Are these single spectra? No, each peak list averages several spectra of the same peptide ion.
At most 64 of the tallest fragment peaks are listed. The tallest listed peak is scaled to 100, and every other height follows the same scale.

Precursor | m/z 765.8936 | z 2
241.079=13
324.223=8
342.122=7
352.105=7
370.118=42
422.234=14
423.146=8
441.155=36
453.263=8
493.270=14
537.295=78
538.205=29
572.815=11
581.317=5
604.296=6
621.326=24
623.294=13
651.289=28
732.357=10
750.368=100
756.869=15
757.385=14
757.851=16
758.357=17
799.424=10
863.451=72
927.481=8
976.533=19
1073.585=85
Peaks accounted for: 422.234 y3+; 493.270 y4+; 621.326 y5+; 750.368 y6+; 863.451 y7+; 976.533 y8+; 1073.585 y9+; 537.295 y9++; 572.815 y10++; 604.296 y5-NH3+; 732.357 y6-H2O+; 241.079 b2-NH3+; 370.118 b3-NH3+; 441.155 b4-NH3+; 538.205 b5-NH3+; 651.289 b6-NH3+; 324.223 int. PLI; 453.263 int. PLIE; 581.317 int. PLIEQ
Candidates:
#1 QEEAPLIEQAFQK (prob. 99%)
PTMs: none
Intensity explained: 84%
Bond coverage: 8 of 12
Order not shown by the fragments: Q1-E3, F11-K13

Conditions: The specimen is from Zea mays. For these spectra the fragmentation method was CID.